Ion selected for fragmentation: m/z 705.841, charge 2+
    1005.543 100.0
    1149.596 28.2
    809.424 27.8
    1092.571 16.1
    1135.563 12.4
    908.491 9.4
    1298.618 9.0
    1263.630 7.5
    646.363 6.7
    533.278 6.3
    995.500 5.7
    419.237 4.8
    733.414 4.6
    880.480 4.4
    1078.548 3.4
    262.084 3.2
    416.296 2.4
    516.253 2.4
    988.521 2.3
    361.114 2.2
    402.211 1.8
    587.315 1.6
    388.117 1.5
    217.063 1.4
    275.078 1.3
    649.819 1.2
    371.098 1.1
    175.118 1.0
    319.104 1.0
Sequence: M[Oxidation]NGSPVYLNPFR (confidence 99%)
PTMs: oxidation on M1; Molecular formula: C63H95N17O18S; Theoretical neutral mass: 1409.6762 Da; Bond coverage: 10 of 11; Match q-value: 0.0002; Order taken from the database: P10-F11
Labelled peaks:
    1005.543 100.0 = y8
    1149.596 28.2 = y10
    809.424 27.8 = y6
    1092.571 16.1 = y9
    1135.563 12.4 = unknown
    908.491 9.4 = y7
    1298.618 9.0 = unknown
    1263.630 7.5 = y11
    646.363 6.7 = y5
    533.278 6.3 = y4
    995.500 5.7 = unknown
    419.237 4.8 = y3
    733.414 4.6 = unknown
    880.480 4.4 = unknown
    1078.548 3.4 = unknown
    262.084 3.2 = b2
    416.296 2.4 = unknown
    516.253 2.4 = y4-NH3
    988.521 2.3 = y8-NH3
    361.114 2.2 = unknown
    402.211 1.8 = y3-NH3
    587.315 1.6 = PVYLN internal
    388.117 1.5 = unknown
    217.063 1.4 = unknown
    275.078 1.3 = unknown
    649.819 1.2 = unknown
    371.098 1.1 = unknown
    175.118 1.0 = y1
    319.104 1.0 = b3

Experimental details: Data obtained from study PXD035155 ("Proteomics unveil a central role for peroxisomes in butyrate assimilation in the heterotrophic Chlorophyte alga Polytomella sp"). Organism: Polytomella sp. SAG 198.80. Experimental condition: strain: SAG 198.80; material: cells; medium: HAP medium with acetate (1 gC/L); time: exponential growth phase. Proteins were subjected to digestion with trypsin. Spectrometer: Q Exactive HF.